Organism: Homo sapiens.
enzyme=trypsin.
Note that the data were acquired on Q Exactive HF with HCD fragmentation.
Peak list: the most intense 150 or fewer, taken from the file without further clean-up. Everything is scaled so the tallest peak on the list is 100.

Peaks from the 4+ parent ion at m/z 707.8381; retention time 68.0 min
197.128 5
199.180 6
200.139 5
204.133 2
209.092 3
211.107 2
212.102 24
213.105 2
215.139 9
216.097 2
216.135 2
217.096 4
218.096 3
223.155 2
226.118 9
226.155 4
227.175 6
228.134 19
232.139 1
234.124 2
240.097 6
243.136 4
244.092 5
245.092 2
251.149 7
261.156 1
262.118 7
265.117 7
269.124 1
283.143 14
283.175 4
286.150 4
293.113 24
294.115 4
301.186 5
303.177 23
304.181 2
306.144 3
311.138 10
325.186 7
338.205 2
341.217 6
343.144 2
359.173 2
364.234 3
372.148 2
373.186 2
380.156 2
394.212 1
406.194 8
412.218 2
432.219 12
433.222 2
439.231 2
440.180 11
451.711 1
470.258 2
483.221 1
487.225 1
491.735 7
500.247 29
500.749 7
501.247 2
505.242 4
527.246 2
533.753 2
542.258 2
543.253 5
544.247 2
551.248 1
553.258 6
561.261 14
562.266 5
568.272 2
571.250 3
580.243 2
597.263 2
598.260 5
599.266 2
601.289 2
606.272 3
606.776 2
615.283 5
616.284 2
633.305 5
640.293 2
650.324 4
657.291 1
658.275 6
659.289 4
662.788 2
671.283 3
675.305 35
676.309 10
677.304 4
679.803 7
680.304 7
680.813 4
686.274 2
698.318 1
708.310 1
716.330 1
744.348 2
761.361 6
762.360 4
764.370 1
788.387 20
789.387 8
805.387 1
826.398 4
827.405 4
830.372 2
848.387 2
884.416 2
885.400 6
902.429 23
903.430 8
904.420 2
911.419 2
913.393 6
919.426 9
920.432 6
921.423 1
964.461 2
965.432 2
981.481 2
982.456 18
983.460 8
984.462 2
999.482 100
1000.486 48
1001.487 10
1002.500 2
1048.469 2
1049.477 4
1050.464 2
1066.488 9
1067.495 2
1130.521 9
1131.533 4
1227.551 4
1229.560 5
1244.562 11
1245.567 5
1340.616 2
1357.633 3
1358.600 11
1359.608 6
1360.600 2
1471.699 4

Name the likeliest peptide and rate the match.
1) FNKDQQSAFYEILNMPNLNEEQR, confident, 99%

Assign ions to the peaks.
199.18 is internal IL-CO, 200.14 is internal LN-CO, 212.10 is internal PN, 213.11 is internal PN isotope, 216.10 is internal QS, 227.18 is internal IL, 228.13 is internal LN, 234.12 is a2, 244.09 is internal DQ, 245.09 is b2-NH3, 262.12 is b2, 265.12 is internal YE-CO, 283.14 is internal FY-CO, 286.15 is y2-NH3, 293.11 is internal YE, 294.12 is internal YE isotope, 303.18 is y2, 304.18 is y2 isotope, 306.14 is internal SAF, 311.14 is internal FY, 325.19 is internal PNL, 341.22 is internal ILN, 343.14 is internal NMP, 359.17 is internal LNM, 372.15 is internal DQQ, 373.19 is b3-NH3, 406.19 is internal YEI, 432.22 is y3, 433.22 is y3 isotope, 439.23 is internal PNLN, 440.18 is internal FYE, 470.26 is internal EILN, 487.23 is b4-H2O, 491.74 is y8-NH3^2, 500.25 is y8^2, 500.75 is y8^2 isotope, 501.25 is y8^2 2nd isotope, 505.24 is b4, 533.75 is b9^2, 543.25 is y4-H2O, 561.26 is y4, 562.27 is y4 isotope, 568.27 is internal PNLNE, 606.27 is b10-H2O^2, 606.78 is b10-H2O^2 isotope, 615.28 is b10^2, 633.31 is b5, 657.29 is y5-H2O, 658.28 is y5-NH3, 671.28 is b11-NH3^2, 675.31 is y5, 676.31 is y5 isotope, 679.80 is b11^2, 680.30 is b11^2 isotope, 761.36 is b6, 762.36 is b6 isotope, 788.39 is y6, 789.39 is y6 isotope, 830.37 is b7-H2O, 848.39 is b7, 884.42 is y7-H2O, 885.40 is y7-NH3, 902.43 is y7, 903.43 is y7 isotope, 919.43 is b8, 920.43 is b8 isotope, 981.48 is y8-H2O, 982.46 is y8-NH3, 983.46 is y8-NH3 isotope, 984.46 is y8-NH3 2nd isotope, 999.48 is y8, 1000.49 is y8 isotope, 1001.49 is y8 2nd isotope, 1048.47 is b9-H2O, 1049.48 is b9-NH3, 1066.49 is b9, 1067.50 is b9 isotope, 1130.52 is y9, 1131.53 is y9 isotope, 1227.55 is y10-NH3, 1229.56 is b10, 1244.56 is y10, 1245.57 is y10 isotope, 1340.62 is y11-NH3, 1357.63 is y11, 1358.60 is b11, 1359.61 is b11 isotope, 1360.60 is b11 2nd isotope, 1471.70 is b12

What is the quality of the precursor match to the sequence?
Error in ppm: -0.1 (calculated m/z 707.8382).

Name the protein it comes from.
Immunoglobulin G-binding protein A (spa, P38507, Staphylococcus aureus), residues 100 to 122.